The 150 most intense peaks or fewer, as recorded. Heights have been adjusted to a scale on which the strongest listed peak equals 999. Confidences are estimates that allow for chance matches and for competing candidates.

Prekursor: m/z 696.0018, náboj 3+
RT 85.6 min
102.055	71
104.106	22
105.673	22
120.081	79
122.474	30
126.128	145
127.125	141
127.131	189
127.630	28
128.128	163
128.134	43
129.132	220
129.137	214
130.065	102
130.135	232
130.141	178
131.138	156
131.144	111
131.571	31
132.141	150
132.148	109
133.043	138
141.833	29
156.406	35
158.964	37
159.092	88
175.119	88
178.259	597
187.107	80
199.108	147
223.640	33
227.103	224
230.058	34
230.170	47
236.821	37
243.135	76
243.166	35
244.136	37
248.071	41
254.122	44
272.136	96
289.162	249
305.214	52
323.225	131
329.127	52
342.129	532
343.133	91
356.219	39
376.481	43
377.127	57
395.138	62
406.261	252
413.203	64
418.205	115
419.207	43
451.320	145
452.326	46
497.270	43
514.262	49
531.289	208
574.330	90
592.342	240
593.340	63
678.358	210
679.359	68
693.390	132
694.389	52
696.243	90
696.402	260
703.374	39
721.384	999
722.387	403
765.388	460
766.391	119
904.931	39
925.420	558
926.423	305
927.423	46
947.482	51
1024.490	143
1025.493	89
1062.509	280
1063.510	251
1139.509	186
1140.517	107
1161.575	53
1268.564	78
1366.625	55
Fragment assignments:
175.12  y1+ +R
289.16  y2+ +N
418.21  y3+ +E
531.29  y4+ +L
678.36  y5+ +F
765.39  y6+ +S
925.42  y7+ +C(+57.02)
1024.49  y8+ +V
1139.51  y9+ +D
1268.56  y10+ +E
406.26  b1+ +(+304.21)-T
592.34  b2+ +W
721.38  b3+ +E
947.48  b5+ +PE
1062.51  b6+ +D
1161.58  b7+ +V
272.14  y2-NH3+
514.26  y4-NH3+
574.33  b2-H2O+
703.37  b3-H2O+
693.39  a3+
199.11  int. EP-CO
227.10  int. EP
230.06  int. C(+57.02)S-H2O
243.14  int. LE
248.07  int. C(+57.02)S
342.13  int. PED
377.13  int. C(+57.02)SF-H2O
395.14  int. C(+57.02)SF
102.06  imm E
120.08  imm F
133.04  imm C(cam)
159.09  imm W
305.21  cleaved tag
126.13  tag reporter
127.13  tag reporter
127.13  tag reporter
128.13  tag reporter
128.13  tag reporter
129.13  tag reporter
129.14  tag reporter
130.14  tag reporter
130.14  tag reporter
131.14  tag reporter
131.14  tag reporter
132.14  tag reporter
132.15  tag reporter
343.13  int. PED M+1
419.21  y3+ M+1
593.34  b2+ M+1
679.36  y5+ M+1
694.39  a3+ M+1
722.39  b3+ M+1
766.39  y6+ M+1
926.42  y7+ M+1
927.42  y7+ M+2
1025.49  y8+ M+1
1063.51  b6+ M+1
1140.52  y9+ M+1
Sequences that fit:
- (+304.21)-TWEPEDVC(+57.02)SFLENR: 99%
Mods: a TMTpro tag on the N-terminus and carbamidomethylation on C8; Formula: C85[13C]7H137N21[15N]2O30S; Mass error: +1.8 ppm; Share of listed intensity explained: 81%; Cleavages seen: 13 of 13; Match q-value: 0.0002; Protein: Deoxynucleoside triphosphate triphosphohydrolase SAMHD1 (Samhd1, Q60710); Residues: 76-89; Observed mass: 2084.984 Da

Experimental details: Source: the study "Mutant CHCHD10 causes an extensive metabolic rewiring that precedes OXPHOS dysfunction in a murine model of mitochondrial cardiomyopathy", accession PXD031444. The sample analysed here came from Mus musculus. Experimental condition: material: heart. The peptides come from proteins digested with trypsin. The peptide ions were fragmented by HCD; the mass spectrometer was Orbitrap Fusion Lumos.